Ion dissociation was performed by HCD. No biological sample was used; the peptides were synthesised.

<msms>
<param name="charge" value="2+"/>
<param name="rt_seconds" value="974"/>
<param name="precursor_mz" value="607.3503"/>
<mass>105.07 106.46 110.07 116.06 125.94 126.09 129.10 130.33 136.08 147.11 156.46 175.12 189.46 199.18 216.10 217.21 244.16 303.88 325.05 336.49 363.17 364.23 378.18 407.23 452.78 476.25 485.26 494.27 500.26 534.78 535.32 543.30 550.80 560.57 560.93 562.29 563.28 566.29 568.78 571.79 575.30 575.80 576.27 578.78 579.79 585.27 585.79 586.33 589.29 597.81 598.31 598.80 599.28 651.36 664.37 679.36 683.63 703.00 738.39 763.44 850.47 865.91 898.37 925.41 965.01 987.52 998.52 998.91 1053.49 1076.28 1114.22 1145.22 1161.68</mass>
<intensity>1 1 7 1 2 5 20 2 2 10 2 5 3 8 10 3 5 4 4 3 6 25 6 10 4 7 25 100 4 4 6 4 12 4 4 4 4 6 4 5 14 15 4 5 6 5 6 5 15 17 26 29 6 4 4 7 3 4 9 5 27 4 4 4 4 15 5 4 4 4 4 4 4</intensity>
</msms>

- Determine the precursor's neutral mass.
  Neutral mass = 2 × (m/z − 1.00728) = 1212.686 Da.

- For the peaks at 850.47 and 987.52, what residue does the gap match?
  Measured gap 137.05 versus residue mass 137.06: a match to histidine (H).

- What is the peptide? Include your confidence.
  IIHSVEKPYK
Match probability: 99%

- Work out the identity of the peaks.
  110.07 imm H, 129.10 y1-H2O, 136.08 imm Y, 147.11 y1, 199.18 a2, 364.23 b3, 407.23 y3, 485.26 y8-H2O^2, 494.27 y8^2, 535.32 y4, 550.80 y9^2, 664.37 y5, 763.44 y6, 850.47 y7, 987.52 y8

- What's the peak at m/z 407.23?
  The ion observed at m/z 407.23 is y3. It represents the last 3 residues (PYK), charge 1+.

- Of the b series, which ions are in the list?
  b3.